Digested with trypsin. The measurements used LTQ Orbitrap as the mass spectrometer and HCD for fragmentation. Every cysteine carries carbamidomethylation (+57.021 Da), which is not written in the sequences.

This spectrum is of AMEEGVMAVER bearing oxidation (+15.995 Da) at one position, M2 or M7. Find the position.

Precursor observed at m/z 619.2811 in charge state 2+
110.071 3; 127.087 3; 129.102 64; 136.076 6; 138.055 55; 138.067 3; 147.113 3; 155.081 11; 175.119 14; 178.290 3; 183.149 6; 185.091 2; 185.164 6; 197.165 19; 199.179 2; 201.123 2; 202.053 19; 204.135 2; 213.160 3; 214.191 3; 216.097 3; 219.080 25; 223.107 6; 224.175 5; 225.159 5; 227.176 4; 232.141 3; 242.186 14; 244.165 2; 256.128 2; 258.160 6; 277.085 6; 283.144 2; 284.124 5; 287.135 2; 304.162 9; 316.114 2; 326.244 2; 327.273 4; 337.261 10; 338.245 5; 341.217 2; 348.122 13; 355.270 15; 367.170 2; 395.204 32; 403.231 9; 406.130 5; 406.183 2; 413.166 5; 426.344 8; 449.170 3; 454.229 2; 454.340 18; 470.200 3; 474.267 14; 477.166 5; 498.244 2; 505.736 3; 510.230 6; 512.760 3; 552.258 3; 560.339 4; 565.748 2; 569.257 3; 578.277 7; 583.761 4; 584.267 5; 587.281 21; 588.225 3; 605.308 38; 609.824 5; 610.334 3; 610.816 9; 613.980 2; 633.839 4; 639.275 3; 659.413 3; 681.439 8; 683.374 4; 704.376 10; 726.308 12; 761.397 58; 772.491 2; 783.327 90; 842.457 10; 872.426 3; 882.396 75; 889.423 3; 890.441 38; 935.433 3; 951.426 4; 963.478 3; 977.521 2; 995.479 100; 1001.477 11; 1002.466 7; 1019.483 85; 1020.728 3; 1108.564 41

Judged by y5 at 605.308, y7 at 761.397 and y9 at 1019.483, the fit is to M2 and not to M7. The site is M2: AM[Oxidation]EEGVMAVER.

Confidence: near certain
Ions assigned: 155.081 -> b2-CH4SO, 175.119 -> y1, 219.080 -> b2, 284.124 -> b3-CH4SO, 287.135 -> y2-NH3, 304.162 -> y2, 316.114 -> internal-EEG, 348.122 -> b3, 403.231 -> y3, 406.130 -> internal-M[Oxidation]EE, 413.166 -> b4-CH4SO, 449.170 -> a4, 474.267 -> y4, 477.166 -> b4, 569.257 -> b6-CH4SO, 583.761 -> y10 2+, 584.267 -> y10 2+ M+1, 587.281 -> parent-CH4SO 2+, 605.308 -> y5, 704.376 -> y6, 761.397 -> y7, 872.426 -> y8-H2O, 890.441 -> y8, 1001.477 -> y9-H2O, 1019.483 -> y9